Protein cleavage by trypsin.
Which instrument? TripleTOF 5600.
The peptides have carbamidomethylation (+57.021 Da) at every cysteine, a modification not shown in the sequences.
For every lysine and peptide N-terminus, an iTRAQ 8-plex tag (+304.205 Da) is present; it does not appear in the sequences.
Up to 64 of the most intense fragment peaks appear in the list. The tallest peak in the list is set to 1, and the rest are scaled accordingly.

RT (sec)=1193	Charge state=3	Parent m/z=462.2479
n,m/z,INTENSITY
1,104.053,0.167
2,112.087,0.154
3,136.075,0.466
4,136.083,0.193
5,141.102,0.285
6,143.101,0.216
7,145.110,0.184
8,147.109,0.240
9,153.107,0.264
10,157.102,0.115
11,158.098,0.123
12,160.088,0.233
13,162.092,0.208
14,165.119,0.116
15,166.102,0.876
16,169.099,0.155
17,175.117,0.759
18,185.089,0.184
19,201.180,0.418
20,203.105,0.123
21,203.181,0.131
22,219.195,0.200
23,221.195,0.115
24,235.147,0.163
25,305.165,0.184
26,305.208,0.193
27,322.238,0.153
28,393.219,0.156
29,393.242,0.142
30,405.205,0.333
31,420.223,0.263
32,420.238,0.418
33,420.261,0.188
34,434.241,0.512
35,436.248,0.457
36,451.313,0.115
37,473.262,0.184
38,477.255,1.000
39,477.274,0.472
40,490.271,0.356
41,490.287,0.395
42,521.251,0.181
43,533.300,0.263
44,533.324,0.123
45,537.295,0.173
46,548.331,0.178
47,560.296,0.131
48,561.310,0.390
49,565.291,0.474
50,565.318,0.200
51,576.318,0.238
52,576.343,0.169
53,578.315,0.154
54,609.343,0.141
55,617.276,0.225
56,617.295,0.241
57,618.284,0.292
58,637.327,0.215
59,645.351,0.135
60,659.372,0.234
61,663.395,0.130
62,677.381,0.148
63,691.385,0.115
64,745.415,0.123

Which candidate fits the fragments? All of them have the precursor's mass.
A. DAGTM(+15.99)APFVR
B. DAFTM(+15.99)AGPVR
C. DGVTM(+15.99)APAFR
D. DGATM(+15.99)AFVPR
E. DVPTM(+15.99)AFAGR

The answer is DGVTM(+15.99)APAFR, option C.

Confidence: 99%
Peak assignments:
104.053,imm. M
112.087,imm. R-NH3
175.117,y(1)
305.165,y(2)-NH3
305.208,whole tag
393.219,y(3)
405.205,y(7)++
420.238,b(1)
477.255,b(2)
490.271,y(4)
548.331,a(3)
561.310,y(5)
576.318,b(3)
659.372,b(4)-H2O
677.381,b(4)